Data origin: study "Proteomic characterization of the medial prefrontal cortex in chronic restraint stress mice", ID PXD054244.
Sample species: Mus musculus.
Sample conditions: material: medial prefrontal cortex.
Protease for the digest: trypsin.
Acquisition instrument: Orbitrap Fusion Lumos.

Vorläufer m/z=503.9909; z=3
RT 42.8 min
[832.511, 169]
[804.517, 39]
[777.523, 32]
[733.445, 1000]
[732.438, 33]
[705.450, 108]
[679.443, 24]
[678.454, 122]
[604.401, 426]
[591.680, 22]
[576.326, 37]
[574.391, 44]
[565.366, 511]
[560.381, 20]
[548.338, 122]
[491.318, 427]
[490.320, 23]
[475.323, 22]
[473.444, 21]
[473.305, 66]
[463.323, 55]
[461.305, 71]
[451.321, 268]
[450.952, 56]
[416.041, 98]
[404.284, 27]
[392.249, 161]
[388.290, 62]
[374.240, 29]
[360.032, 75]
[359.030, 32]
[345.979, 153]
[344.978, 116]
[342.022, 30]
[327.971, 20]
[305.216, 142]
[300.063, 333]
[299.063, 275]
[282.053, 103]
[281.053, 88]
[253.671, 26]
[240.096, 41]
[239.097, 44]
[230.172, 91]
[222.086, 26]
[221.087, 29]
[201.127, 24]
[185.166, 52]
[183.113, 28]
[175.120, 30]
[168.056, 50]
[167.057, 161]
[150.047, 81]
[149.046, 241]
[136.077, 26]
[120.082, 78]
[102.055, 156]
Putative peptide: (tmtpro)-SVLEVINK(tmtpro)
Confidence in the match: 0.99
Modified residues: a TMTpro tag on the N-terminus and a TMTpro tag on K8 | Formula: C56[13C]14H122N12[15N]4O19 | Calculated monoisotopic mass: 1508.9423 Da | Mass error: +5.7 ppm | Explained intensity: 57% | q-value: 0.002 | Source protein: Inactive phospholipase C-like protein 1 (Plcl1, Q3USB7) | Protein's organism: Mus musculus | Stretches of unproven order: none
Fragment annotation: y1 (451.321); y2 (565.366); y3 (678.454); y4 (777.523); b1 (392.249); b2 (491.318); b3 (604.401); b4 (733.445); b5 (832.511); y2-NH3 (548.338); b2-H2O (473.305); a2 (463.323); a4 (705.450); a5 (804.517); immonium E (102.055); cleaved tag (305.216)